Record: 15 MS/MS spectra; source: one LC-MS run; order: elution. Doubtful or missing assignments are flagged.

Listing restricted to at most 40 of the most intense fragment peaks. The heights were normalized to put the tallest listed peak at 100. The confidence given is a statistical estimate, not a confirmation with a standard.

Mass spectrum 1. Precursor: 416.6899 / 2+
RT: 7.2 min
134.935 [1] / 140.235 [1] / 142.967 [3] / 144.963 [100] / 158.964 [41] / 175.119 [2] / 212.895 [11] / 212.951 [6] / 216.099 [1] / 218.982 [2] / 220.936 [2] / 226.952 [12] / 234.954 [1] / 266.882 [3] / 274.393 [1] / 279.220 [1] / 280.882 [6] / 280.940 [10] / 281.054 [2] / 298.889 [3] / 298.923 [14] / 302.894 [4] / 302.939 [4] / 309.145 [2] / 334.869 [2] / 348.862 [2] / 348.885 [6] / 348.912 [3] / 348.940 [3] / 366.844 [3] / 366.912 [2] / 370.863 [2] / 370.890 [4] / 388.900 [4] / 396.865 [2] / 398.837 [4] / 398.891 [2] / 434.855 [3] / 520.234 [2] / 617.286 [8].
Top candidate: unknown

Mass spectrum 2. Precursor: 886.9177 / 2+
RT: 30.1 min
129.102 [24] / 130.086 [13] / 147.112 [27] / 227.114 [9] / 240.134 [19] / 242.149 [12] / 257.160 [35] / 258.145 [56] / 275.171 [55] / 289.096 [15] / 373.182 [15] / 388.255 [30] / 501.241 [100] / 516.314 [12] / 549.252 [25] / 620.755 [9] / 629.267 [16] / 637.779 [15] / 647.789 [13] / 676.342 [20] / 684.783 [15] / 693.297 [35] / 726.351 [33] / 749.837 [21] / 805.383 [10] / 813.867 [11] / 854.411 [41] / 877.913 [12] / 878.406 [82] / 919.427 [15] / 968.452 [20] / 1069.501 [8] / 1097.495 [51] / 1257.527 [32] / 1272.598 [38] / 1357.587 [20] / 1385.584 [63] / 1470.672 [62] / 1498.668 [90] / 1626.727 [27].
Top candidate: SREQPQQNEC(cam)QIQK, probability 0.99
Molecular formula: C70H117N25O27S; Explained intensity: 96%
Fragment ions:
* 129.102 = y1-H2O
* 130.086 = y1-NH3
* 147.112 = y1
* 227.114 = b2-NH3
* 242.149 = QI internal
* 257.160 = y2-H2O
* 258.145 = y2-NH3
* 275.171 = y2
* 289.096 = C(cam)Q internal
* 373.182 = b3
* 388.255 = y3
* 501.241 = b4
* 516.314 = y4
* 549.252 = b9^2+
* 620.755 = b10-NH3^2+
* 629.267 = b10^2+
* 676.342 = y5
* 684.783 = b11-NH3^2+
* 693.297 = b11^2+
* 726.351 = b6
* 749.837 = b12^2+
* 805.383 = y6
* 813.867 = b13^2+
* 854.411 = b7
* 877.913 = precursor-H2O^2+
* 878.406 = precursor-NH3^2+
* 919.427 = y7
* 968.452 = b8
* 1069.501 = a9
* 1097.495 = b9
* 1257.527 = b10
* 1272.598 = y10
* 1357.587 = a11
* 1385.584 = b11
* 1470.672 = a12
* 1498.668 = b12
* 1626.727 = b13

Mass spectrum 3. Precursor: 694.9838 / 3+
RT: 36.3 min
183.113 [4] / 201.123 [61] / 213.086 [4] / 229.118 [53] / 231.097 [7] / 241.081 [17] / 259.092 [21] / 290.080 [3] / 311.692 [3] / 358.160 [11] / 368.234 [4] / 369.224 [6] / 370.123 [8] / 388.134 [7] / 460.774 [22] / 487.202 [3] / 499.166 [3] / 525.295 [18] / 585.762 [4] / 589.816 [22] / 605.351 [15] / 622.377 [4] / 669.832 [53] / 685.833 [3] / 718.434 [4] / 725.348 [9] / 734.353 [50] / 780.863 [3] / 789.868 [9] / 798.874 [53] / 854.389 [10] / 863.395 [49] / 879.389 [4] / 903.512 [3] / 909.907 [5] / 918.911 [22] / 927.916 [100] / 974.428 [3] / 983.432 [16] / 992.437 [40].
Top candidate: VEEEEEC(cam)EEGQIPRPRP, probability 0.99
Molecular formula: C85H135N25O34S; Explained intensity: 95%
Fragment ions:
* 201.123 = a2
* 229.118 = b2
* 231.097 = EE-CO internal
* 241.081 = EE-H2O internal
* 259.092 = EE internal
* 290.080 = EC(cam) internal
* 311.692 = y5^2+
* 358.160 = b3
* 368.234 = y6^2+
* 369.224 = y3
* 370.123 = EEE-H2O internal
* 388.134 = EEE internal
* 460.774 = y8^2+
* 487.202 = b4
* 525.295 = y9^2+
* 589.816 = y10^2+
* 605.351 = y5-NH3
* 622.377 = y5
* 669.832 = y11^2+
* 718.434 = y6-NH3
* 725.348 = y12-H2O^2+
* 734.353 = y12^2+
* 789.868 = y13-H2O^2+
* 798.874 = y13^2+
* 854.389 = y14-H2O^2+
* 863.395 = y14^2+
* 903.512 = y8-NH3
* 918.911 = y15-H2O^2+
* 927.916 = y15^2+
* 983.432 = y16-H2O^2+
* 992.437 = y16^2+

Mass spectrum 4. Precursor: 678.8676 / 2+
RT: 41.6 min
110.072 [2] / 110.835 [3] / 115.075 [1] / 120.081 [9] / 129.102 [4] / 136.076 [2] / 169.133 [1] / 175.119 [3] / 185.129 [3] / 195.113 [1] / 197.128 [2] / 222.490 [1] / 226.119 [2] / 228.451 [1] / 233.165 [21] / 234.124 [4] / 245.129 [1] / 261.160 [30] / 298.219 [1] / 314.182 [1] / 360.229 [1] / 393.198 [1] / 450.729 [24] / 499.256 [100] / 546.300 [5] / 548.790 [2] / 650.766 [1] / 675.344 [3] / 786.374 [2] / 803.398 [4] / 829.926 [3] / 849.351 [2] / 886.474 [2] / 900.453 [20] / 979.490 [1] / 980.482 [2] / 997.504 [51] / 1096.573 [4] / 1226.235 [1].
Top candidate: FLVPPQESQK(fo)R, probability 0.90
Molecular formula: C61H97N17O18; Explained intensity: 90%
Fragment ions:
* 120.081 = imm. F
* 169.133 = VP-CO internal
* 175.119 = y1
* 195.113 = PP internal
* 197.128 = VP internal
* 226.119 = PQ internal
* 233.165 = a2
* 261.160 = b2
* 314.182 = y2-NH3
* 360.229 = b3
* 393.198 = y6-H2O^2+
* 450.729 = y7^2+
* 499.256 = y8^2+
* 546.300 = y4
* 548.790 = y9^2+
* 675.344 = y5
* 786.374 = y6-NH3
* 803.398 = y6
* 900.453 = y7
* 979.490 = y8-H2O
* 980.482 = y8-NH3
* 997.504 = y8
* 1096.573 = y9

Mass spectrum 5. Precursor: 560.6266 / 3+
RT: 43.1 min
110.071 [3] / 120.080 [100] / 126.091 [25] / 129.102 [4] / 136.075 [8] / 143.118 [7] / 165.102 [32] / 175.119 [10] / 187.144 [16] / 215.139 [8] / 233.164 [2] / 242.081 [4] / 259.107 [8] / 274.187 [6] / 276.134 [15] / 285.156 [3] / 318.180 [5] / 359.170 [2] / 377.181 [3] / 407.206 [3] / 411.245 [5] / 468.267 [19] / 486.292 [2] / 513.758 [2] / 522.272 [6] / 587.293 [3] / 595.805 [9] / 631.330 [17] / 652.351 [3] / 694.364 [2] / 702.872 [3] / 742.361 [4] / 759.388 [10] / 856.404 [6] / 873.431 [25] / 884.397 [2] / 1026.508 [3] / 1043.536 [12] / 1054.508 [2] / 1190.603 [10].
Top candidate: FQTLFK(ac)NQYGHVR, probability 0.90
Molecular formula: C78H114N22O20; Explained intensity: 88%
Fragment ions:
* 110.071 = imm. H
* 120.080 = imm. F
* 126.091 = imm. K(ac)-NH3
* 136.075 = imm. Y
* 143.118 = imm. K(ac)
* 175.119 = y1
* 187.144 = TL-CO internal
* 215.139 = TL internal
* 259.107 = b2-NH3
* 274.187 = y2
* 276.134 = b2
* 285.156 = K(ac)N internal
* 318.180 = FK(ac) internal
* 359.170 = b3-H2O
* 377.181 = b3
* 411.245 = y3
* 468.267 = y4
* 513.758 = y8-NH3^2+
* 522.272 = y8^2+
* 587.293 = y9-NH3^2+
* 595.805 = y9^2+
* 631.330 = y5
* 652.351 = y10^2+
* 694.364 = y11-NH3^2+
* 702.872 = y11^2+
* 742.361 = y6-NH3
* 759.388 = y6
* 856.404 = y7-NH3
* 873.431 = y7
* 1026.508 = y8-NH3
* 1043.536 = y8
* 1190.603 = y9

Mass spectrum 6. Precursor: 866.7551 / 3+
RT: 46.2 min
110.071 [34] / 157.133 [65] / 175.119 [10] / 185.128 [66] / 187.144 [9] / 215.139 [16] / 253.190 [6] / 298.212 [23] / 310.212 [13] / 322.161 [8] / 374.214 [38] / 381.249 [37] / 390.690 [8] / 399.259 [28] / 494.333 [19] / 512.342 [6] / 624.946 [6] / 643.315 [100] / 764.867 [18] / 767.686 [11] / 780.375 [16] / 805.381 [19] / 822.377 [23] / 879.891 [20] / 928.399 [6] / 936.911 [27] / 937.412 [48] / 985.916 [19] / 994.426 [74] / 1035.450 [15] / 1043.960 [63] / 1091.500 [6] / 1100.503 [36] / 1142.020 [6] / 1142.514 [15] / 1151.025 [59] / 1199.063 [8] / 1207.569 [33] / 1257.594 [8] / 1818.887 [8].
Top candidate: AILTLVN(deam)NDDRDSYNLHPGDAQR, probability 0.65; AILTLVNN(deam)DDRDSYNLHPGDAQR, probability 0.35
These differ only in where the modification sits.
Fragment ions for the leading candidate:
* 110.071 = imm. H
* 157.133 = a2
* 175.119 = y1
* 185.128 = b2
* 187.144 = LT-CO internal
* 215.139 = LT internal
* 298.212 = b3
* 322.161 = y6^2+
* 374.214 = y3
* 381.249 = b4-H2O
* 390.690 = y7^2+
* 399.259 = b4
* 494.333 = b5-H2O
* 512.342 = b5
* 643.315 = y6
* 764.867 = y13^2+
* 767.686 = y20^3+
* 780.375 = y7
* 805.381 = y21^3+
* 822.377 = y14^2+
* 879.891 = y15^2+
* 928.399 = y16-NH3^2+
* 936.911 = y16^2+
* 937.412 = y16^2+ isotope
* 985.916 = y17-NH3^2+
* 994.426 = y17^2+
* 1035.450 = y18-NH3^2+
* 1043.960 = y18^2+
* 1091.500 = y19-H2O^2+
* 1100.503 = y19^2+
* 1142.020 = y20-H2O^2+
* 1142.514 = y20-NH3^2+
* 1151.025 = y20^2+
* 1199.063 = y21-NH3^2+
* 1207.569 = y21^2+
* 1257.594 = y11
* 1818.887 = b16

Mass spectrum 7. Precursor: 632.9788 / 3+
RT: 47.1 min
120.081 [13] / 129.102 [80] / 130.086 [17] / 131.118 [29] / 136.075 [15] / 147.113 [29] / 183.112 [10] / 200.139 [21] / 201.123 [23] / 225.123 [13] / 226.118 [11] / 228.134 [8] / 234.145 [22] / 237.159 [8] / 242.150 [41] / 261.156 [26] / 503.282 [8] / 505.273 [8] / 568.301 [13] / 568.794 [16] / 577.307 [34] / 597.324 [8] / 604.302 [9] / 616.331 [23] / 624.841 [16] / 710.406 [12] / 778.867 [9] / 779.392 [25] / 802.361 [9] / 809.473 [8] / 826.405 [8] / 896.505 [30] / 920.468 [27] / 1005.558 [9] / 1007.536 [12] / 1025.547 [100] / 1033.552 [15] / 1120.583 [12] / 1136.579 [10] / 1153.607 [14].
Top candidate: no reliable match

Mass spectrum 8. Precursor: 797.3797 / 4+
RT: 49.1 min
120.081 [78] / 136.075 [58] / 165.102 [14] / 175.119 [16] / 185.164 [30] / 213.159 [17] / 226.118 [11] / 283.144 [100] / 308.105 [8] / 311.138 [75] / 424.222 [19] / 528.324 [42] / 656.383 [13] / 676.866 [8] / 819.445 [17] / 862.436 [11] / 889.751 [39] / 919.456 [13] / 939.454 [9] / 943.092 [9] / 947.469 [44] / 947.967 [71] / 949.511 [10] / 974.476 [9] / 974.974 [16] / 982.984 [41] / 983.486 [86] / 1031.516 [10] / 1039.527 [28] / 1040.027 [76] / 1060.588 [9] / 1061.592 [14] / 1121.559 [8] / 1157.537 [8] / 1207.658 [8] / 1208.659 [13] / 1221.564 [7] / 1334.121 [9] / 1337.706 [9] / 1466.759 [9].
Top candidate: LVFC(cam)PQQAEDNKC(cam)EDIGIQIDDD(-h2o)GIRR, probability 0.10; LVFC(cam)PQQAEDNKC(cam)EDIGIQID(-h2o)DDGIRR, probability 0.10; LVFC(cam)PQQAEDNKC(cam)EDIGIQIDD(-h2o)DGIRR, probability 0.10; other, probability 0.70
These differ only in where the modification sits.
Fragment ions for the leading candidate:
* 120.081 = imm. F
* 175.119 = y1
* 185.164 = a2
* 213.159 = b2
* 676.866 = y12^2+
* 889.751 = y23^3+
* 943.092 = y24^3+
* 1157.537 = y20^2+
* 1221.564 = y21^2+
* 1334.121 = y23^2+

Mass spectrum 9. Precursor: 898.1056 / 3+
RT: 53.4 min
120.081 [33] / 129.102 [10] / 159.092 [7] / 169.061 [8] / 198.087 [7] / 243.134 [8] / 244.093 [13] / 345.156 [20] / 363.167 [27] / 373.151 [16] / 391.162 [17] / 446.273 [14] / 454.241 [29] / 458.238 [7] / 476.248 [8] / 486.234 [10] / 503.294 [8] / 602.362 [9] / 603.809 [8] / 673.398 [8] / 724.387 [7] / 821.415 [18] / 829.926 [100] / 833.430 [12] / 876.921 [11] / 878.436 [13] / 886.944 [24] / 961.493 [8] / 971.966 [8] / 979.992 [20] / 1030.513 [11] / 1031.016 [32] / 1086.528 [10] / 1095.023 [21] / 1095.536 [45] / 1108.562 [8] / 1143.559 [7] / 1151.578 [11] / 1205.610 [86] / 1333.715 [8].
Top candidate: EGGFIETWNPNNKPFQC(cam)AGVALSR, probability 0.99
Molecular formula: C119H178N34O36S; Explained intensity: 77%
Fragment ions:
* 120.081 = imm. F
* 159.092 = imm. W
* 169.061 = b2-H2O
* 243.134 = IE internal
* 244.093 = b3
* 363.167 = a4
* 373.151 = b4-H2O
* 391.162 = b4
* 446.273 = y4
* 454.241 = PNNK internal
* 486.234 = b5-H2O
* 602.362 = y6
* 673.398 = y7
* 724.387 = y13^2+
* 821.415 = y15-NH3^2+
* 829.926 = y15^2+
* 833.430 = y8
* 878.436 = y16-NH3^2+
* 886.944 = y16^2+
* 961.493 = y9
* 979.992 = y17^2+
* 1030.513 = y18^2+
* 1086.528 = y19-NH3^2+
* 1095.023 = y19^2+
* 1108.562 = y10
* 1151.578 = y20^2+
* 1205.610 = y11
* 1333.715 = y12

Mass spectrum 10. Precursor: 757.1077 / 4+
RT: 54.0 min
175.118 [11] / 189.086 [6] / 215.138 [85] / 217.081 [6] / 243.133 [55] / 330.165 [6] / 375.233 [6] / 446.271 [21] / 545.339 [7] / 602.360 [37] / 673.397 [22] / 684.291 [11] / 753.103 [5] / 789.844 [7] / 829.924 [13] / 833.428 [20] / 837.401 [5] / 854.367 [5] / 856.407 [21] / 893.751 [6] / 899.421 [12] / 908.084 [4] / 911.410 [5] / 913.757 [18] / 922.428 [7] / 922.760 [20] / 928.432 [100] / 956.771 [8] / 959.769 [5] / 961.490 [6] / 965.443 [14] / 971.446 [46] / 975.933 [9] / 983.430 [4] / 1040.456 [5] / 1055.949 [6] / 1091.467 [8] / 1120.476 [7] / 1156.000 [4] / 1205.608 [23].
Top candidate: IESEGGLIETWNPNNKPFQC(cam)AGVALSR, carrying a calcium ion in place of two protons (+37.947 Da) at an undetermined site, probability 0.90
Fragment ions:
* 175.118 = y1
* 189.086 = ES-CO internal
* 215.138 = a2
* 217.081 = ES internal
* 243.133 = b2
* 330.165 = b3
* 375.233 = y3
* 446.271 = y4
* 545.339 = y5
* 602.360 = y6
* 673.397 = y7
* 829.924 = y15^2+
* 833.428 = y8
* 837.401 = y22^3+
* 856.407 = y23^3+
* 899.421 = y24^3+
* 928.432 = y25^3+
* 961.490 = y9
* 971.446 = y26^3+
* 1205.608 = y11

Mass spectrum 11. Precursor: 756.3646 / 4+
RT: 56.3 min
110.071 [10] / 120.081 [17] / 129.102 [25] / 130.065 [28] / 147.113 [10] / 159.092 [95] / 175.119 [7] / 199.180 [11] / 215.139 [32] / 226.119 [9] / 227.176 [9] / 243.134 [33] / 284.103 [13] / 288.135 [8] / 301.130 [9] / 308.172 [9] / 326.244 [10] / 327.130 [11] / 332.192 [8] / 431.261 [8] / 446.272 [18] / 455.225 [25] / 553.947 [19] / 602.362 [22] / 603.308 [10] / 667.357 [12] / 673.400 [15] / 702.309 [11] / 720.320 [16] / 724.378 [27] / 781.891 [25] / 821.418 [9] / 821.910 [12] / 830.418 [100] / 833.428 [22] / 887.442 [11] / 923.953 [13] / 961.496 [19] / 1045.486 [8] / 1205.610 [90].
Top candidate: IESEGGFIETWNPN(deam)NKPFQC(cam)AGVALSR, probability 0.90; IESEGGFIETWNPNN(deam)KPFQC(cam)AGVALSR, probability 0.10
These differ only in where the modification sits.
Molecular formula: C133H200N36O43S; Explained intensity: 81%
Fragment ions for the leading candidate:
* 120.081 = imm. F
* 159.092 = imm. W
* 175.119 = y1
* 215.139 = a2
* 243.134 = b2
* 288.135 = TW internal
* 301.130 = WN internal
* 327.130 = NPN(deam) internal
* 446.272 = y4
* 455.225 = PN(deam)NK internal
* 553.947 = y15^3+
* 602.362 = y6
* 603.308 = y11^2+
* 667.357 = y12^2+
* 673.400 = y7
* 702.309 = b7-H2O
* 720.320 = b7
* 724.378 = y13^2+
* 781.891 = y14^2+
* 821.418 = y15-H2O^2+
* 821.910 = y15-NH3^2+
* 830.418 = y15^2+
* 833.428 = y8
* 887.442 = y16^2+
* 961.496 = y9
* 1045.486 = b10-H2O
* 1205.610 = y11

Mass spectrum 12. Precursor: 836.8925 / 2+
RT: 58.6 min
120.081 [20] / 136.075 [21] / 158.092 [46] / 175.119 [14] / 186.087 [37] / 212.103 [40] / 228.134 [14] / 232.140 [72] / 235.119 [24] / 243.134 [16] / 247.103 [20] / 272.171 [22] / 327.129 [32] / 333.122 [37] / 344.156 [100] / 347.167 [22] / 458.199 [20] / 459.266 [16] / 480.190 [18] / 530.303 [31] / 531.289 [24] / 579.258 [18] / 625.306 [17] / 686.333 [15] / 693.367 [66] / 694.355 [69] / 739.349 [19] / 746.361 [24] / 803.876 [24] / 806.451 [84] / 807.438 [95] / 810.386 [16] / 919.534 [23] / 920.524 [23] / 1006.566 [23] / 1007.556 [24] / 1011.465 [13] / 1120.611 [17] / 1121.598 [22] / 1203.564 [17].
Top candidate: IESEGGLIETWNPNN, probability 0.90
Molecular formula: C72H109N19O27; Explained intensity: 16%
Fragment ions:
* 243.134 = b2
* 247.103 = y2
* 327.129 = y3-NH3
* 344.156 = y3
* 458.199 = y4
* 686.333 = b7

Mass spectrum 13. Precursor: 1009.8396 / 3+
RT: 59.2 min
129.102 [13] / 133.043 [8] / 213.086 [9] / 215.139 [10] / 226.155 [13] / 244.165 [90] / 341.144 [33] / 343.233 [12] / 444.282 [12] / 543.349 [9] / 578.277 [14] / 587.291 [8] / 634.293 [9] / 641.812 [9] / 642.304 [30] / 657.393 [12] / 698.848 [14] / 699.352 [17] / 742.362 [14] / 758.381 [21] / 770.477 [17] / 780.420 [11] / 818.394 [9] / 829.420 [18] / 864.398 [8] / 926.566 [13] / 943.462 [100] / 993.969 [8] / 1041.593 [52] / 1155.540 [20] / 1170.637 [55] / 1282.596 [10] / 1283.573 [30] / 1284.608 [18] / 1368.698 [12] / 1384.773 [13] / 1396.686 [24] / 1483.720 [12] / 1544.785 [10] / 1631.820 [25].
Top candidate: FRLPEDANPN(deam)QISC(cam)TLEN(deam)GVLNVTVPK, probability 0.98
Molecular formula: C131H211N35O45S; Explained intensity: 86%
Fragment ions:
* 129.102 = y1-H2O
* 133.043 = imm. C(cam)
* 213.086 = PN(deam) internal
* 215.139 = TL internal
* 226.155 = y2-H2O
* 244.165 = y2
* 341.144 = PN(deam)Q internal
* 343.233 = y3
* 444.282 = y4
* 543.349 = y5
* 578.277 = b10^2+
* 642.304 = b11^2+
* 657.393 = y6
* 698.848 = b12^2+
* 699.352 = b12^2+ isotope
* 742.362 = b13^2+
* 758.381 = b6
* 770.477 = y7
* 829.420 = b7
* 926.566 = y9
* 943.462 = b8
* 993.969 = b17^2+
* 1041.593 = y10
* 1155.540 = b10
* 1170.637 = y11
* 1368.698 = a12
* 1384.773 = y13
* 1396.686 = b12
* 1483.720 = b13
* 1544.785 = y14
* 1631.820 = y15

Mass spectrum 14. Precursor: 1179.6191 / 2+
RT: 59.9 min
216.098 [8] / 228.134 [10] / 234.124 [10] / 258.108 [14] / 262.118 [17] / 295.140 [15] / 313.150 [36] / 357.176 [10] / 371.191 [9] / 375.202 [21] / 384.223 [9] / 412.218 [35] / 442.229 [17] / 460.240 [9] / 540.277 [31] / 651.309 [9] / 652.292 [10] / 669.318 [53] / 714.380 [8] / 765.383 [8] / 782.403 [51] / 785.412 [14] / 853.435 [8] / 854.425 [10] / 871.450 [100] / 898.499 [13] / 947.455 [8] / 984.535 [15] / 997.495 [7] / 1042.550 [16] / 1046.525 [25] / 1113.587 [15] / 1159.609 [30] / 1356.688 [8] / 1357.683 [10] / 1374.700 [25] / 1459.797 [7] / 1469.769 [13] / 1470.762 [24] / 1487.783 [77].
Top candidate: NFLAGSKDNVISQIPSQVQELA, probability 0.90
Molecular formula: C103H168N28O35; Explained intensity: 82%
Fragment ions:
* 216.098 = SQ internal
* 228.134 = QV internal
* 234.124 = a2
* 258.108 = QE internal
* 262.118 = b2
* 295.140 = PSQ-H2O internal
* 313.150 = PSQ internal
* 357.176 = VQE internal
* 371.191 = QEL internal
* 375.202 = b3
* 412.218 = PSQV internal
* 442.229 = y4-H2O
* 460.240 = y4
* 540.277 = PSQVQ internal
* 669.318 = PSQVQE internal
* 853.435 = y8-H2O
* 854.425 = y8-NH3
* 871.450 = y8
* 947.455 = b9
* 984.535 = y9
* 1046.525 = b10
* 1113.587 = y21-H2O^2+
* 1159.609 = b11
* 1356.688 = b13-H2O
* 1357.683 = b13-NH3
* 1374.700 = b13
* 1459.797 = a14
* 1469.769 = b14-H2O
* 1470.762 = b14-NH3
* 1487.783 = b14

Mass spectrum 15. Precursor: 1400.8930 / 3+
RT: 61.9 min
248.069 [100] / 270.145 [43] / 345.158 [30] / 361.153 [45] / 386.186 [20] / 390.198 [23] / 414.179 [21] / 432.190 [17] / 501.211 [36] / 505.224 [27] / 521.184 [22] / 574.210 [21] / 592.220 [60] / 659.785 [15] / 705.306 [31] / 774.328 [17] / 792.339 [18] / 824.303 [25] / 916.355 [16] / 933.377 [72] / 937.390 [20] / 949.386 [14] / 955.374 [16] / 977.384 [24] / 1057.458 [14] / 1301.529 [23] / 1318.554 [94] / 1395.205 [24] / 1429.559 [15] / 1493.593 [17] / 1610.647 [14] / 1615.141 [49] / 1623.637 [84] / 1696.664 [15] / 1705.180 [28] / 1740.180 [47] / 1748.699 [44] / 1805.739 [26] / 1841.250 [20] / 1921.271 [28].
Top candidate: SC(cam)IC(cam)ALSYPAQC(cam)FC(cam)VDITDFC(cam)YEPC(cam)KPSEDDKEN with a sodium ion in place of a proton (+21.982 Da) (unlocalised), probability 0.40; other, probability 0.60
Fragment ions:
* 248.069 = b2
* 345.158 = IC(cam)A internal
* 361.153 = b3
* 386.186 = PC(cam)K internal
* 390.198 = y3
* 432.190 = C(cam)ALS internal
* 505.224 = y4
* 521.184 = b4
* 574.210 = b5-H2O
* 592.220 = b5
* 659.785 = y11^2+
* 705.306 = b6
* 774.328 = b7-H2O
* 792.339 = b7
* 916.355 = y8-NH3
* 933.377 = y8
* 937.390 = b8-H2O
* 1301.529 = y11-NH3
* 1318.554 = y11
* 1395.205 = precursor-NH3^3+
* 1610.647 = y13
* 1615.141 = y26-NH3^2+
* 1623.637 = y26^2+
* 1696.664 = y27-NH3^2+
* 1705.180 = y27^2+
* 1740.180 = y28-NH3^2+
* 1748.699 = y28^2+

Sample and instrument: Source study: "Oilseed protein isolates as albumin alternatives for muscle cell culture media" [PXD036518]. The peptides result from digestion with trypsin. Instrument: Orbitrap Exploris 480 (fragmentation by HCD).